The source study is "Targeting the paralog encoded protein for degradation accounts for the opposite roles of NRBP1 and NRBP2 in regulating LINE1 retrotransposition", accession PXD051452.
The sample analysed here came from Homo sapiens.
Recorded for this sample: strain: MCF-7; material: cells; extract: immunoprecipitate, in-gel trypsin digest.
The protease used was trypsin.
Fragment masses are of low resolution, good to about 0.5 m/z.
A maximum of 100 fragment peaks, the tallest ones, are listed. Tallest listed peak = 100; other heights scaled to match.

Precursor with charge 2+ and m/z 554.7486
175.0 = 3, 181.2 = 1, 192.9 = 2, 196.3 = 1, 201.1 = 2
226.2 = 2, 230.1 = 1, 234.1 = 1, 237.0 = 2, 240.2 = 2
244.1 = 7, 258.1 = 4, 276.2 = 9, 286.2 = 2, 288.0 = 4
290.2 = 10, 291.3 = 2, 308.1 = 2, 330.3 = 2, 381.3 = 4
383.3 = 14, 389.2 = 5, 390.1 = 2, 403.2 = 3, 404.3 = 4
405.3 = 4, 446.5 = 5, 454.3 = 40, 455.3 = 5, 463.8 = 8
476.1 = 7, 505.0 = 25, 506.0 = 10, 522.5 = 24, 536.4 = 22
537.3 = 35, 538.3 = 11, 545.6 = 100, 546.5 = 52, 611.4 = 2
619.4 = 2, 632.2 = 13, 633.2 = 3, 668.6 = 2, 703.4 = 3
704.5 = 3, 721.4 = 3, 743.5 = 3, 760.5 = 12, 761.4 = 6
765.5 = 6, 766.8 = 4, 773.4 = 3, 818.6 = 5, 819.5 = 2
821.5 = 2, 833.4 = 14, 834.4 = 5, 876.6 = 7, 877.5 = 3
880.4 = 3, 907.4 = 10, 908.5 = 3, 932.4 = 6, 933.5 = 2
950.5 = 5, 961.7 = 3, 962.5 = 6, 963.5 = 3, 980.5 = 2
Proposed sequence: EC[Carbamidomethyl]DAKTQEK (prob. 0.98)
PTMs: carbamidomethylation on C2; Calculated monoisotopic mass: 1107.4866 Da; Error: -3.6 ppm; Bond coverage: 6 of 8; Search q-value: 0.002; From protein: Disheveled-associated activator of morphogenesis 1 (DAAM1, Q9Y4D1); Observed mass: 1107.483 Da
Ion assignments: 545.6 is parent-H2O++; 505.0 is y4+; 833.4 is b7+; 506.0 is y4+ iso1; 290.2 is b2+; 276.2 is y2+; 476.1 is b4+; 834.4 is b7+ iso1; 405.3 is b3+; 404.3 is y3+; 258.1 is y2-H2O+